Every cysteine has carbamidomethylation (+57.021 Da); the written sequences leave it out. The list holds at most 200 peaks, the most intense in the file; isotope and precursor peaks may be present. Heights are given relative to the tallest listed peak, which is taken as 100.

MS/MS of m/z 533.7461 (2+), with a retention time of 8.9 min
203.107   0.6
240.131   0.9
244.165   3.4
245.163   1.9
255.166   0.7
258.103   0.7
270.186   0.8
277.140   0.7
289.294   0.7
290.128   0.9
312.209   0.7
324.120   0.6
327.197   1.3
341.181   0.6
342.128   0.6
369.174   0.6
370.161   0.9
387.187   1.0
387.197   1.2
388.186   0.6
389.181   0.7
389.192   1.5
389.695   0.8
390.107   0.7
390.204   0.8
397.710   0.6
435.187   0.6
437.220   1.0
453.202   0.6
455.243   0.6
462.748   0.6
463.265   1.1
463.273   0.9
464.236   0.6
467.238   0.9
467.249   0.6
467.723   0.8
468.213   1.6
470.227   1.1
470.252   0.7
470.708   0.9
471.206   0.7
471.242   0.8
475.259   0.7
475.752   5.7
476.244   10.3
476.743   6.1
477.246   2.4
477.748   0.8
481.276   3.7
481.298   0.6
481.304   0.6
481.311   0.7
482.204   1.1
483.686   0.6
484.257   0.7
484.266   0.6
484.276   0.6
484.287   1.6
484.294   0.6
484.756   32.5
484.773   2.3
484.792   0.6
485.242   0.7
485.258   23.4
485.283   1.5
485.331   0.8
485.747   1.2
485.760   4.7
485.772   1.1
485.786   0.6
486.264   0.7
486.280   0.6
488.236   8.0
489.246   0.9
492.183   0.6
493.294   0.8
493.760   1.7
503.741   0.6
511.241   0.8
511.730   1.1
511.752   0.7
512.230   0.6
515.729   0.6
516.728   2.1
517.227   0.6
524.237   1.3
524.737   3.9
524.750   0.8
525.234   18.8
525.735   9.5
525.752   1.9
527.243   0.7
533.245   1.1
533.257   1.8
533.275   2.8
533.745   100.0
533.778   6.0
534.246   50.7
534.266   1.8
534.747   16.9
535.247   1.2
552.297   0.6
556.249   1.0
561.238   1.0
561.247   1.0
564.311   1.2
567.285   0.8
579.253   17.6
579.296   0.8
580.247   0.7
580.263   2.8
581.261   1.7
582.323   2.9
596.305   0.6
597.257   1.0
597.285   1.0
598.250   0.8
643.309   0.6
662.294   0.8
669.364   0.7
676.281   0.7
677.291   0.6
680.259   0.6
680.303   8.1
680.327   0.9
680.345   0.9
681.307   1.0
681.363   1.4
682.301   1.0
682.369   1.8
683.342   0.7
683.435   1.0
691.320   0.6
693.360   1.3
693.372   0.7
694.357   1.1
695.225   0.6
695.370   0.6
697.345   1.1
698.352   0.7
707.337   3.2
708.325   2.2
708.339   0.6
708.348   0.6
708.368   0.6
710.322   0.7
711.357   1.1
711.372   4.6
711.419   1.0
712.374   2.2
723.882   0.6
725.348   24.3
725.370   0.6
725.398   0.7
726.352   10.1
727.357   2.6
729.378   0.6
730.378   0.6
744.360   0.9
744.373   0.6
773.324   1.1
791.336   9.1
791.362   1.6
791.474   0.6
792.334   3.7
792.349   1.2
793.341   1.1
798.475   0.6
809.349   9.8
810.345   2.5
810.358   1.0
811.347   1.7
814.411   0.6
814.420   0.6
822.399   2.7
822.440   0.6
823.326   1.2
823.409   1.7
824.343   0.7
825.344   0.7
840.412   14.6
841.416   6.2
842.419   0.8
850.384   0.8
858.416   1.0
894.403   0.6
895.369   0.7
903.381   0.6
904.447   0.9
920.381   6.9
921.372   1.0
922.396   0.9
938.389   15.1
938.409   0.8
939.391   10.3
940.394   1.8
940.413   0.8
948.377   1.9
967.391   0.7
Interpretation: KEETPGT[Phospho]PK, very strong
Molecular formula: C42H72N11O19P | Error: +3.1 ppm | Organism: Homo sapiens | Measured neutral mass: 1065.478 Da
Fragment ions: {"240.131": "b(2)-H2O", "244.165": "y(2)", "290.128": "y(5)^2", "327.197": "y(3)-H3PO4", "369.174": "b(3)-H2O", "370.161": "b(3)-NH3", "387.187": "b(3)", "470.227": "b(4)-H2O", "481.276": "y(5)-H3PO4", "482.204": "y(4)", "484.756": "prec-H3PO4^2", "488.236": "b(4)", "524.737": "prec-H2O^2", "525.234": "prec-NH3^2", "525.735": "prec-NH3^2+i", "533.745": "prec^2", "534.246": "prec^2+i", "534.747": "prec^2+2i", "535.247": "prec^2+3i", "561.247": "y(5)-H2O", "567.285": "b(5)-H2O", "579.253": "y(5)", "582.323": "y(6)-H3PO4", "662.294": "y(6)-H2O", "680.303": "y(6)", "681.307": "y(6)+i", "711.372": "y(7)-H3PO4", "712.374": "y(7)-H3PO4+i", "725.348": "b(7)-H3PO4", "726.352": "b(7)-H3PO4+i", "727.357": "b(7)-H3PO4+2i", "791.336": "y(7)-H2O", "792.334": "y(7)-H2O+i", "793.341": "y(7)-H2O+2i", "809.349": "y(7)", "810.345": "y(7)+i", "810.358": "y(7)+i", "811.347": "y(7)+2i", "822.399": "b(8)-H3PO4", "823.326": "b(7)", "823.409": "b(8)-H3PO4+i", "840.412": "y(8)-H3PO4", "841.416": "y(8)-H3PO4+i", "842.419": "y(8)-H3PO4+2i", "920.381": "b(8)", "921.372": "y(8)-NH3", "938.389": "y(8)", "939.391": "y(8)+i", "940.394": "y(8)+2i"}

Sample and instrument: This sample is of Homo sapiens origin. Experimental condition: strain: HEK293T; material: cell lysate; extract: TiO2 phosphopeptide enrichment. Protein digestion was performed with trypsin.